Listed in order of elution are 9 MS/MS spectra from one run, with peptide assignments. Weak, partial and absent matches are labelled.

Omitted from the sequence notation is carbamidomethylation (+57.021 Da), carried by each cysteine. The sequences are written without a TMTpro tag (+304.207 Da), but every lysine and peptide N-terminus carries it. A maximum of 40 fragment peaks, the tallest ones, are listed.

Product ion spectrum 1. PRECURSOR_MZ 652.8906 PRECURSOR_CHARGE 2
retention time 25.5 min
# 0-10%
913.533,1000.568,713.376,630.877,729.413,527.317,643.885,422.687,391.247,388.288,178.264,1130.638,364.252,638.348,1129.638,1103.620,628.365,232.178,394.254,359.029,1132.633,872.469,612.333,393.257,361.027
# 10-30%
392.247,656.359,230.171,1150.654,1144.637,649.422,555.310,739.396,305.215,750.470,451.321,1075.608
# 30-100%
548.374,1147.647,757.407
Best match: no reliable match

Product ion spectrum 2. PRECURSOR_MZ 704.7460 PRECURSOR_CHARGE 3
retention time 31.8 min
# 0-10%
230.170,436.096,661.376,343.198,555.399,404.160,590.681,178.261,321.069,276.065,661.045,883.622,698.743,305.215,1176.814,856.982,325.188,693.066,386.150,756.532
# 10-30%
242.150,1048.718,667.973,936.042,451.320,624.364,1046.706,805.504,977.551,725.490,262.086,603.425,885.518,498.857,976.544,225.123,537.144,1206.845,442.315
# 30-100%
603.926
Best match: CCGSSLFLKK
Confidence: 35%
Marked peaks:
m/z 451.320: y1
m/z 883.622: y2
m/z 442.315: y2 2+
m/z 498.857: y3 2+
m/z 698.743: precursor-H2O 3+
m/z 305.215: whole tag

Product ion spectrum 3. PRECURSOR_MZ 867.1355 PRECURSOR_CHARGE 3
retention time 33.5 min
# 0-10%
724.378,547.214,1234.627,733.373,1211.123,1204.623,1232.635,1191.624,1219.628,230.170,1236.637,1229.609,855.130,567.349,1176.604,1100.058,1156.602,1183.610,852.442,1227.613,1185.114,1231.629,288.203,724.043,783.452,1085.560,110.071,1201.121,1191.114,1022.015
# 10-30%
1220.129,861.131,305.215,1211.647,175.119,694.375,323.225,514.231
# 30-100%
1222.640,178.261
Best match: no confident match

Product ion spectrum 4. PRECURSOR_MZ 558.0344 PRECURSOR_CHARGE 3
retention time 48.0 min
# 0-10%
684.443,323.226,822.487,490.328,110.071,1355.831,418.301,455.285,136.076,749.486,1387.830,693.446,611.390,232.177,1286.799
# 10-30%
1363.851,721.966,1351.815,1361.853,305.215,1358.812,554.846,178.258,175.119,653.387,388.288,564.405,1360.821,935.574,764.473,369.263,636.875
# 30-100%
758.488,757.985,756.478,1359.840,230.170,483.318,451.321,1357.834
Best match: unknown

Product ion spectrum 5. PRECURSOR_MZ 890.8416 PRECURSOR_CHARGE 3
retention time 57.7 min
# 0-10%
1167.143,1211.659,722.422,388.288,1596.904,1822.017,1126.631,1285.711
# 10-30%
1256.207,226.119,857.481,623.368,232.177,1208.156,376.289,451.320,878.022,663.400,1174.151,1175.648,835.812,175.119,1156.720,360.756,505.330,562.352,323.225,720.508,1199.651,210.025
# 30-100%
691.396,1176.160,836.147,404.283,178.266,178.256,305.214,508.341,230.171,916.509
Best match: VTGEPQPTITWTKDGK
Confidence: 90%
Modifications: only the fixed ones
Calculated monoisotopic mass: 2669.5210 Da
Bonds covered: 10 of 15
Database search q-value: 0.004
Marked peaks:
m/z 451.320: y1
m/z 508.341: y2
m/z 623.368: y3
m/z 1156.720: y5
m/z 722.422: y7 2+
m/z 878.022: y10 2+
m/z 404.283: b1
m/z 505.330: b2
m/z 562.352: b3
m/z 691.396: b4
m/z 916.509: b6
m/z 376.289: a1
m/z 663.400: a4
m/z 305.214: whole tag

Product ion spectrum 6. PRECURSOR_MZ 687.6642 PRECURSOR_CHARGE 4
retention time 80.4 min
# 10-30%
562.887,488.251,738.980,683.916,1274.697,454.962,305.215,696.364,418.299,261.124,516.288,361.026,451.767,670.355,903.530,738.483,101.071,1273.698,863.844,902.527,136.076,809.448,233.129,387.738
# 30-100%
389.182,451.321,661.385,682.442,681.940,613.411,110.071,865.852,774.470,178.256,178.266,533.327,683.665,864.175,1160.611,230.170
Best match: unassigned

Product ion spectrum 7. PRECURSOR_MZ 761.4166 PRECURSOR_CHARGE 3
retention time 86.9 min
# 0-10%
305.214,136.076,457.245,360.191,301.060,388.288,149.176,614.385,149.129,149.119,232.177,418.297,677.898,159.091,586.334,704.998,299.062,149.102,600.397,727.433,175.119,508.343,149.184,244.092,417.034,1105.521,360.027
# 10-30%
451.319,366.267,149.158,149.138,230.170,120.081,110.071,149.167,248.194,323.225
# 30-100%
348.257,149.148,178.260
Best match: unknown

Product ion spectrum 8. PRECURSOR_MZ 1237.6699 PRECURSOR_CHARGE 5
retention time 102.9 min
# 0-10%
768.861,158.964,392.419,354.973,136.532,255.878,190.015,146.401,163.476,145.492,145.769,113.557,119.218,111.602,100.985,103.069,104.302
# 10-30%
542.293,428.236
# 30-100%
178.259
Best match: no peptide assigned

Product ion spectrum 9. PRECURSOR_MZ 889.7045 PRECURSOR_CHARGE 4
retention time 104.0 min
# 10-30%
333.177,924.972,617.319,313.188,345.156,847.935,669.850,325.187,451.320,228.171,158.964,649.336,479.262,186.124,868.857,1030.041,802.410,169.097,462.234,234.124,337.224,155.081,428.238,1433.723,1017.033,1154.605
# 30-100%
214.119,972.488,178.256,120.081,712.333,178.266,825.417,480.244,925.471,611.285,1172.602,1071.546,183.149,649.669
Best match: not identified

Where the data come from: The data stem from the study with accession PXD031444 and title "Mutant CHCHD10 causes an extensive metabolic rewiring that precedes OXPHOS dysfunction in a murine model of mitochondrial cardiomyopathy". Source organism: Mus musculus. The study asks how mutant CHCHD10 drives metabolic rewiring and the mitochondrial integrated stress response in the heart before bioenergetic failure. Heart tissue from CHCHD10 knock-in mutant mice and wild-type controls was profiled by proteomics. The sample: material: heart. The protease here was trypsin. Peptides were fragmented with HCD and the spectra were recorded on Orbitrap Fusion Lumos.